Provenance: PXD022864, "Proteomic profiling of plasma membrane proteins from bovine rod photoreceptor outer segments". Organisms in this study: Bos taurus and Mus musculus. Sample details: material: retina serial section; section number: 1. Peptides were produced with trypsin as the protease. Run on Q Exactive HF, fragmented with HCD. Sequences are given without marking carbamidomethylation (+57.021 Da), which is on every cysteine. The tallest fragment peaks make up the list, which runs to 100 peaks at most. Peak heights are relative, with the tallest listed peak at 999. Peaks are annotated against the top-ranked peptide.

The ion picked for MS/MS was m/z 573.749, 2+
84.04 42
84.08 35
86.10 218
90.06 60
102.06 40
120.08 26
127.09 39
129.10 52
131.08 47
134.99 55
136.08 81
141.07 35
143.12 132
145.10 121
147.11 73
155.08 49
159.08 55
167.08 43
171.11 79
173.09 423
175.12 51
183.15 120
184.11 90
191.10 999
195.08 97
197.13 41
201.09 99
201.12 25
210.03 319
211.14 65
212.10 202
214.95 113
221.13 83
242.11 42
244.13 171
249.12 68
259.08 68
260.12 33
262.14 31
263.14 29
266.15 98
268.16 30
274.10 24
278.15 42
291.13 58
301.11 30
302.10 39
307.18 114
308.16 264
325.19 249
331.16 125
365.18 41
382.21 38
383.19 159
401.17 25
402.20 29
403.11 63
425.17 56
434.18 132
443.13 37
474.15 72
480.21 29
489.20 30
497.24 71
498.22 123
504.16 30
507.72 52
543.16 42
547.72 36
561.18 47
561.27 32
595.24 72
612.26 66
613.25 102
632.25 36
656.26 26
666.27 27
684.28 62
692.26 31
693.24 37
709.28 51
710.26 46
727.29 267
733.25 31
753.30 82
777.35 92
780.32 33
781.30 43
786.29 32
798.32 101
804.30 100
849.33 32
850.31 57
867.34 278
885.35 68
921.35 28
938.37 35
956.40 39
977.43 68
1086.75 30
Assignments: 90.06 = y1 +A, 191.10 = y2 +T, 262.14 = y3 +A, 212.10 = b2 +NP, 325.19 = b3 +L, 382.21 = b4 +G, 497.24 = b5 +D, 612.26 = b6 +D, 727.29 = b7 +D, 798.32 = b8 +A, 885.35 = b9 +S, 956.40 = b10 +A, 173.09 = y2-H2O, 244.13 = y3-H2O, 331.16 = y4-H2O, 402.20 = y5-H2O, 632.25 = y7-H2O, 804.30 = y9-H2O, 195.08 = b2-NH3, 307.18 = b3-H2O, 308.16 = b3-NH3, 365.18 = b4-NH3, 480.21 = b5-NH3, 595.24 = b6-NH3, 709.28 = b7-H2O, 710.26 = b7-NH3, 780.32 = b8-H2O, 781.30 = b8-NH3, 867.34 = b9-H2O, 184.11 = a2, 131.08 = internal AS-CO, 141.07 = internal AS-H2O, 143.12 = internal LG-CO, 159.08 = internal AS, 171.11 = internal LG, 183.15 = internal PL-CO, 211.14 = internal PL, 242.11 = internal SAT-H2O, 260.12 = internal SAT, 268.16 = internal PLG, 274.10 = internal DAS, 302.10 = internal DDA, 383.19 = internal PLGD, 401.17 = internal LGDD, 403.11 = internal GDDD, 498.22 = internal PLGDD, 613.25 = internal PLGDDD, 86.10 = imm. L/I
Assignment: NPLGDDDASATA
Estimated probability: 0.99
Modified residues: none | Calculated monoisotopic mass: 1145.4837 Da | From protein: Rhodopsin (Rho, P15409)